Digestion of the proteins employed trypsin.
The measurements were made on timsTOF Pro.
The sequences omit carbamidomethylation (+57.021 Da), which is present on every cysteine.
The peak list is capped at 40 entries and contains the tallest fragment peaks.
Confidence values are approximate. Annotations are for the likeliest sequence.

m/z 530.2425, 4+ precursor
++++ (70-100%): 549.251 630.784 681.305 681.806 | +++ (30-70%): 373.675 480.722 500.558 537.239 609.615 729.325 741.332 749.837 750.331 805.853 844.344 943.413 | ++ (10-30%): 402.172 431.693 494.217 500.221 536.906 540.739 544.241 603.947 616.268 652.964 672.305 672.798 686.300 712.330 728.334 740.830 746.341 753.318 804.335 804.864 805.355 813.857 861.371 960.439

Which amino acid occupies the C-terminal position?
R, arginine.

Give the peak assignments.
746.341 y6
373.675 y6(2+)
861.371 y7 +D
960.439 y8 +V
480.722 y8(2+)
549.251 y9(2+) +H
630.784 y10(2+) +Y
681.305 y11(2+) +T
749.837 y12(2+) +H
500.221 y12(3+)
813.857 y13(2+) +Q
609.615 y15(3+) +SI
544.241 y4-17
728.334 y6-18
729.325 y6-17
844.344 y7-17
943.413 y8-17
540.739 y9-17(2+)
672.305 y11-18(2+)
672.798 y11-17(2+)
740.830 y12-18(2+)
804.864 y13-18(2+)
805.355 y13-17(2+)
402.172 internal HTY
500.558 y12(3+) isotope
681.806 y11(2+) isotope
741.332 y12-18(2+) isotope
805.853 y13-17(2+) isotope

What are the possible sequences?
GSFSIQHTYHVDANDRDR
Confidence: very strong

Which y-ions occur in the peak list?
y6, y7, y8, y9, y10, y11, y12, y13 and y15.

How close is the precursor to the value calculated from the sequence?
Taking 530.2491 as the calculated m/z, the error equals -12.5 ppm.

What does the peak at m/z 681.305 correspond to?
The peak at m/z 681.305 is assigned to y11(2+), which represents the last 11 residues (TYHVDANDRDR), charge 2+.

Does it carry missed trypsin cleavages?
It contains 1, located after R16.